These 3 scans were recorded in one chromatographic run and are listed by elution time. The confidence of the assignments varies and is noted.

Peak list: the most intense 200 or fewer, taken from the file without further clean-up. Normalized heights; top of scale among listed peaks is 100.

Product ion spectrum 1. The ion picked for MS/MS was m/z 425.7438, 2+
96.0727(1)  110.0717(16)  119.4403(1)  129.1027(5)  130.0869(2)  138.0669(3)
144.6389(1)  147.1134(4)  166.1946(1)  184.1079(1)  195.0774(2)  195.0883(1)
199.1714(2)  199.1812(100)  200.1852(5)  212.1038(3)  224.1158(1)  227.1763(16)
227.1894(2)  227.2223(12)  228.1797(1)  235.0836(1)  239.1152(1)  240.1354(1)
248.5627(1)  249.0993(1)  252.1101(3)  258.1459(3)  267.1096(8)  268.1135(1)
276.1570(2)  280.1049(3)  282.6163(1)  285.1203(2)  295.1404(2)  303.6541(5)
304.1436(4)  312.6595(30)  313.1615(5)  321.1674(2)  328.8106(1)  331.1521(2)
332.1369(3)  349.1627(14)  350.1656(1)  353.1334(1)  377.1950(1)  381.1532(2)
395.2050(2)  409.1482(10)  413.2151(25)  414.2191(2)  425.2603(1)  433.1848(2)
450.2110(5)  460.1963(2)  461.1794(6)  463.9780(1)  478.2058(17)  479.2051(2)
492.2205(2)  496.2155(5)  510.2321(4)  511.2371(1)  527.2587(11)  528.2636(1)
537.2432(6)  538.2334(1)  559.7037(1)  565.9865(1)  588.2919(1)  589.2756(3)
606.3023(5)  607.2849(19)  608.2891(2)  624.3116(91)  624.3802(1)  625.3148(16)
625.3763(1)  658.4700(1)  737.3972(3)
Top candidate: IIPNHEK (prob. 99%)
Peptide ends: one end was not made by the enzyme
Assignments: 199.1812: a2; 624.3116: y5; 312.6595: y5++; 413.2151: y3; 607.2849: y5-NH3; 478.2058: internal-PNHE; 625.3148: y5 13C; 110.0717: Imm-H; 227.1763: b2; 349.1627: internal-PNH; 527.2587: y4; 267.1096: internal-HE; 129.1027: y1-H2O; 606.3023: y5-H2O; 200.1852: a2 13C; 303.6541: y5-H2O++; 313.1615: y5++ 13C; 304.1436: y5-NH3++; 510.2321: y4-NH3; 147.1134: y1; 737.3972: y6; 258.1459: y2-H2O; 212.1038: internal-PN; 252.1101: internal-NH; 276.1570: y2; 381.1532: internal-NHE; 414.2191: y3 13C; 130.0869: y1-NH3; 608.2891: y5-NH3 13C; 395.2050: y3-H2O; 479.2051: internal-PNHE 13C; 239.1152: internal-HE-CO; 228.1797: b2 13C; 224.1158: internal-NH-CO; 249.0993: internal-HE-H2O; 528.2636: y4 13C; 511.2371: y4-NH3 13C; 350.1656: internal-PNH 13C; 268.1135: internal-HE 13C; 184.1079: internal-PN-CO

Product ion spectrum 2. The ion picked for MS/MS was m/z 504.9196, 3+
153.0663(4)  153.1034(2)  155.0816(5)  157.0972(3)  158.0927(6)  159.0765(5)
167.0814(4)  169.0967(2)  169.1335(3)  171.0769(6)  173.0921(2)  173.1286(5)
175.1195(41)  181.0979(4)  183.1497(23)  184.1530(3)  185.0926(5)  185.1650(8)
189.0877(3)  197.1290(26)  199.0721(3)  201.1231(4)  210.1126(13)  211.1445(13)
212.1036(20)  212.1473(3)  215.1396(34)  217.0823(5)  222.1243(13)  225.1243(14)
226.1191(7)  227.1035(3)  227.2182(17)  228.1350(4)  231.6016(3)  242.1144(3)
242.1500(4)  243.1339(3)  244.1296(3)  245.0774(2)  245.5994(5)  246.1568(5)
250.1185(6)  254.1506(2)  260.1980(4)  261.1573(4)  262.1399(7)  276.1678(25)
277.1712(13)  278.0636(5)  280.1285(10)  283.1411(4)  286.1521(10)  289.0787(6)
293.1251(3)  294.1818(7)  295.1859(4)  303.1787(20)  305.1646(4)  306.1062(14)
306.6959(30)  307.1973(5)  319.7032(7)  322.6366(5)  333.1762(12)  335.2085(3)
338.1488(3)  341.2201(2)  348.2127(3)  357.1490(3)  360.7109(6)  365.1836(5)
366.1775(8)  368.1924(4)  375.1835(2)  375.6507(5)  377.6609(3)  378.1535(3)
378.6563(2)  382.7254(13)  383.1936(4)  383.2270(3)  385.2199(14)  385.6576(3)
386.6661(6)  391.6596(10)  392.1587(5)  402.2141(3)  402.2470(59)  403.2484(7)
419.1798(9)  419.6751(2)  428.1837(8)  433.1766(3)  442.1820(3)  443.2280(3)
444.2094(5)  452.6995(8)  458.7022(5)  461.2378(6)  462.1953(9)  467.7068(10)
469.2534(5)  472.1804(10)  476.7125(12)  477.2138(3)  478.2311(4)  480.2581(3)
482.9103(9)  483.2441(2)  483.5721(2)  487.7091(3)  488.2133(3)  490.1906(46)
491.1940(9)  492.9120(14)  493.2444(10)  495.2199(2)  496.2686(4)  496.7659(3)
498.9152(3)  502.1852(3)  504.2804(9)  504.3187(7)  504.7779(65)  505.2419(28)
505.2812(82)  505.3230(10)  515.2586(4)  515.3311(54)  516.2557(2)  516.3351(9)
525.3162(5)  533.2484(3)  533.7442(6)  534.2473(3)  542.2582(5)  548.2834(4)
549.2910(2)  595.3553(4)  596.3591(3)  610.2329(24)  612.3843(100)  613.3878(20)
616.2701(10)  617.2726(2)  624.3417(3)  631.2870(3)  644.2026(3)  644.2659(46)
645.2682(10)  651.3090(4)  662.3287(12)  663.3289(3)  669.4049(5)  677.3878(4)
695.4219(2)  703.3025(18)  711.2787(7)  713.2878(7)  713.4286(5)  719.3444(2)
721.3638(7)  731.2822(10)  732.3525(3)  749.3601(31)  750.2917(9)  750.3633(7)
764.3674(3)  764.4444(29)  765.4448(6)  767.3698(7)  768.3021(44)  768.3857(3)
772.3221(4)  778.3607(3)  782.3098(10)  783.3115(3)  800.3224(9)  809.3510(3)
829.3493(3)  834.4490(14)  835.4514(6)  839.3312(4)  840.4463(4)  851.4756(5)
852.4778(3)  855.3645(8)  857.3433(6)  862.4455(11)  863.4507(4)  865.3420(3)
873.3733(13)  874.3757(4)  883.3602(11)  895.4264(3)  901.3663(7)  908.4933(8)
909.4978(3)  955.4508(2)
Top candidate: C[+45.9877]RPSPGSS[-18.0106]TPIVQR (prob. 30%); alternatively C[+45.9877]RPSPGS[-18.0106]STPIVQR (prob. 5%); alternatively anything else (prob. 65%)
These differ only in where the modification sits.
Assignments (best match): 612.3843: y5; 402.2470: y3; 515.3311: y4; 490.1906: b4; 644.2659: b6; 175.1195: y1; 306.6959: y5++; 764.4444: y7-H2O; 183.1497: internal-PI-CO; 613.3878: y5 13C; 303.1787: y2; 306.1062: b2; 385.2199: y3-NH3; 382.7254: y7-H2O++; 873.3733: a9; 211.1445: internal-PI; 883.3602: b9-H2O; 286.1521: y2-NH3; 472.1804: b4-H2O; 645.2682: b6 13C; 391.6596: b8-H2O++; 782.3098: b8-H2O; 616.2701: a6; 800.3224: b8; 516.3351: y4 13C; 491.1940: b4 13C; 462.1953: a4; 908.4933: y9-H2O; 713.2878: b7-H2O; 403.2484: y3 13C; 901.3663: b9; 765.4448: y7-H2O 13C; 158.0927: y1-NH3; 289.0787: b2-NH3; 171.0769: internal-S[-18.0106]T; 155.0816: internal-PG; 185.0926: internal-PS; 713.4286: y6; 851.4756: y8-H2O; 307.1973: y5++ 13C; 322.6366: b6++; 392.1587: b8-H2O++ 13C; 245.5994: b4++; 595.3553: y5-NH3; 228.1350: internal-VQ; 153.0663: internal-S[-18.0106]T-H2O; 772.3221: a8; 874.3757: a9 13C; 167.0814: internal-PS-H2O; 909.4978: y9-H2O 13C; 157.0972: internal-PS-CO; 212.1473: internal-PI 13C; 184.1530: internal-PI-CO 13C; 442.1820: b9-H2O++; 348.2127: y6-H2O++; 357.1490: b7-H2O++; 383.2270: y7-H2O++ 13C; 242.1144: internal-SPG; 498.9152: p-H2O+++; 852.4778: y8-H2O 13C; 596.3591: y5-NH3 13C; 783.3115: b8-H2O 13C; 617.2726: a6 13C; 695.4219: y6-H2O; 341.2201: internal-IVQ; 495.2199: internal-PSPGSS[-18.0106]

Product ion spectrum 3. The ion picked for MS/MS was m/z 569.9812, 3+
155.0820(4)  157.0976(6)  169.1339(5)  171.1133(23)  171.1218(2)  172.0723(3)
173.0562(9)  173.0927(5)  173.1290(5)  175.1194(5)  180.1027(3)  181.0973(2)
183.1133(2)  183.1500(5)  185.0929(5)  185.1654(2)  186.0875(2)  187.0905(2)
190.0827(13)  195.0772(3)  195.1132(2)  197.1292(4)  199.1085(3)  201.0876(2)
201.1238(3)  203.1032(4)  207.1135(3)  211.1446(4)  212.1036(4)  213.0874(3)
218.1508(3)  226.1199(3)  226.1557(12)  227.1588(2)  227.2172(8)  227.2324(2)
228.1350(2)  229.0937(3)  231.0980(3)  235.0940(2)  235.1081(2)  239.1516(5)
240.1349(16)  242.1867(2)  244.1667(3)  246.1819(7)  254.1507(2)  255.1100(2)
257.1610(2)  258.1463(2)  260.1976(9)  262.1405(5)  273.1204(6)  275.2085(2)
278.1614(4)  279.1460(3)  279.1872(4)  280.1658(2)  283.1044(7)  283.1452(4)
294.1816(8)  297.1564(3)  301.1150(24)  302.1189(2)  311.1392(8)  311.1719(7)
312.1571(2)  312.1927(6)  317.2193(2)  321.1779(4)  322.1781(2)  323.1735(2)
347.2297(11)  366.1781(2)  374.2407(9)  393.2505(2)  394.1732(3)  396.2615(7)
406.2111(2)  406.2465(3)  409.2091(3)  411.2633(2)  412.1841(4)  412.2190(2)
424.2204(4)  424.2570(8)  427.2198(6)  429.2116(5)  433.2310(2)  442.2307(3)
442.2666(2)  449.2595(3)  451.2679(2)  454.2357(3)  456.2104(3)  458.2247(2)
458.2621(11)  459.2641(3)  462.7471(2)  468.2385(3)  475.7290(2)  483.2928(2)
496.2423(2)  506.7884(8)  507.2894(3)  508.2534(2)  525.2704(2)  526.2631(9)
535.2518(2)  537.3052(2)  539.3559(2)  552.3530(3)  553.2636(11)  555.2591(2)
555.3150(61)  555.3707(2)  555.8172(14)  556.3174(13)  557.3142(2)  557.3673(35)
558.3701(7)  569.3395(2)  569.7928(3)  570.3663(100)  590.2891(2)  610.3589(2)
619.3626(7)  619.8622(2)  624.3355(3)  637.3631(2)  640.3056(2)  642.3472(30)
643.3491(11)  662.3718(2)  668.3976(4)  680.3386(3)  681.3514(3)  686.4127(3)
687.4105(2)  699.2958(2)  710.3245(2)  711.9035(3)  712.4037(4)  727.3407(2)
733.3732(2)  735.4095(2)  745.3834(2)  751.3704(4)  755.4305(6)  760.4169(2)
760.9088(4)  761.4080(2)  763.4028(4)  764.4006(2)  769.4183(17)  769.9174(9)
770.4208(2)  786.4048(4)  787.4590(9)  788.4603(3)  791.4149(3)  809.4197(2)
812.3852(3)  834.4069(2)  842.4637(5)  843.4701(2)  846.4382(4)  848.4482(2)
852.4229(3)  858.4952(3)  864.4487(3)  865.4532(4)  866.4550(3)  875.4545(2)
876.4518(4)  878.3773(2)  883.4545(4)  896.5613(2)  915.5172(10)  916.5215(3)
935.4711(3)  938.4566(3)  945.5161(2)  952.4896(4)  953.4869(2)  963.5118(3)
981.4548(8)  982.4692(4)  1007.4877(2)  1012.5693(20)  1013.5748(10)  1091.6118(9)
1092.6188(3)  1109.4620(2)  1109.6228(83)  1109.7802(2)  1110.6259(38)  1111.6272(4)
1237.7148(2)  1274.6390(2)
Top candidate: GLN[Deamidated]GQKPPGATEPITVK (prob. 95%)
Assignments: 1109.6228: y11; 555.3150: y11++; 1110.6259: y11 13C; 557.3673: y5; 301.1150: internal-N[Deamidated]GQ; 171.1133: b2; 1012.5693: y10; 769.4183: y15++; 555.8172: y11++ 13C; 556.3174: y11++ 13C2; 226.1557: internal-KP; 458.2621: y9++; 553.2636: internal-PPGATE; 347.2297: y3; 915.5172: y9; 1013.5748: y10 13C; 173.0562: internal-N[Deamidated]G; 769.9174: y15++ 13C; 787.4590: y7; 1091.6118: y11-H2O; 294.1816: internal-PIT-H2O; 506.7884: y10++; 246.1819: y2; 558.3701: y5 13C; 619.3626: y12++; 312.1927: internal-PIT; 173.1290: internal-TV-CO; 173.0927: internal-AT; 183.1500: internal-PI-CO; 429.2116: internal-N[Deamidated]GQK; 760.9088: y15-NH3++; 712.4037: y14++ 13C; 1111.6272: y11 13C2; 279.1872: y5++; 668.3976: y6-H2O; 211.1446: internal-PI; 424.2204: internal-PPGAT; 155.0820: internal-PG; 203.1032: internal-TE-CO; 711.9035: y14++; 1092.6188: y11-H2O 13C; 226.1199: internal-PGA; 449.2595: y9-H2O++; 213.0874: internal-TE-H2O; 686.4127: y6; 681.3514: b14++; 858.4952: y8; 231.0980: internal-TE; 507.2894: y10++ 13C; 201.1238: internal-TV; 456.2104: internal-PGATE; 916.5215: y9 13C; 788.4603: y7 13C; 258.1463: a3; 760.4169: y15-H2O++; 323.1735: internal-PPGA; 195.1132: internal-PP; 610.3589: y12-H2O++; 302.1189: internal-N[Deamidated]GQ 13C; 761.4080: y15-NH3++ 13C; 186.0875: internal-GQ; 451.2679: internal-QKPP; 619.8622: y12++ 13C; 257.1610: internal-QK; 687.4105: y6 13C; 770.4208: y15++ 13C2; 1237.7148: y12; 183.1133: internal-TV-H2O; 227.1588: internal-KP 13C; 411.2633: internal-PITV; 539.3559: y5-H2O

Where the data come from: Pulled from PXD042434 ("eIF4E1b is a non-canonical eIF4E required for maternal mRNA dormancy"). The material is from Danio rerio. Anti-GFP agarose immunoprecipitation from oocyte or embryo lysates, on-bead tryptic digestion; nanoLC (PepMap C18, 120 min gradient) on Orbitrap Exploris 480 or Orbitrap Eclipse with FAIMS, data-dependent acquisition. Peptides were generated by digestion with trypsin. Spectra were acquired by HCD fragmentation.